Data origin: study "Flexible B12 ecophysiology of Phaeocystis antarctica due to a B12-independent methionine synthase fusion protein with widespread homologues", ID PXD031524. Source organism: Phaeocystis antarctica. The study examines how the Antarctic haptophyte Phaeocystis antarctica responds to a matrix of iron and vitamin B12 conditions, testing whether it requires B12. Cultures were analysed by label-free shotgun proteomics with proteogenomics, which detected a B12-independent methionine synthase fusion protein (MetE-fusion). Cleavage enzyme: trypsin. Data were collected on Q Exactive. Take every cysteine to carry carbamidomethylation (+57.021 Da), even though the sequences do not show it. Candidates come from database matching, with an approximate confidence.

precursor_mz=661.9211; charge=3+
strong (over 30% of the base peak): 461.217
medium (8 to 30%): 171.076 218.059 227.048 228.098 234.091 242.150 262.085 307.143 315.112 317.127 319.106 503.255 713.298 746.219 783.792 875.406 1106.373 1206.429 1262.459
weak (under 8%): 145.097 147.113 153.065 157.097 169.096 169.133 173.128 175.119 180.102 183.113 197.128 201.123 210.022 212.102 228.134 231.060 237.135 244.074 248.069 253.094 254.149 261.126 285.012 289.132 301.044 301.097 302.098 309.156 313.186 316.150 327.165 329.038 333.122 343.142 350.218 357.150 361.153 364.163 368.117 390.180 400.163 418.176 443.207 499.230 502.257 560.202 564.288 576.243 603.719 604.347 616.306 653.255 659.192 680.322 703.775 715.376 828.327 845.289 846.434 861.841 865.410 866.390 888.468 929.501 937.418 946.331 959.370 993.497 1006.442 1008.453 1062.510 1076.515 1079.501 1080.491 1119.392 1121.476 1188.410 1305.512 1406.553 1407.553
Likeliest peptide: TCGVCTVSCMDHDPGCK
Certainty: near certain
Other contenders: none
Molecular formula: C75H122N24O29S5
Theoretical neutral mass: 1982.7413 Da
Precursor mass error: +0.1 ppm
Matched intensity: 55%
Bonds covered: 15 of 16
Measured neutral mass: 1982.741 Da
Fragment ions:
147.113,y1
157.097,int GV
173.128,int TV-CO
183.113,int TV-H2O
201.123,int TV
218.059,int CG
234.091,a2
244.074,b2-H2O
248.069,int SC
253.094,int DH
262.085,b2
289.132,y2-H2O
301.097,b3-H2O
307.143,y2
315.112,int PGC
317.127,int CGV
319.106,b3
343.142,int VCT-H2O
357.150,y6++
361.153,int VCT
364.163,y3
368.117,int DHD
390.180,a4
400.163,b4-H2O
418.176,b4
443.207,y4-H2O
461.217,y4
560.202,y9++
576.243,y5
603.719,y10++
653.255,y11++
703.775,y12++
713.298,y6
783.792,y13++
828.327,y7
861.841,y15++
959.370,y8
1119.392,y9
1188.410,y10-H2O
1206.429,y10
1305.512,y11
1406.553,y12
1407.553,y12 isotope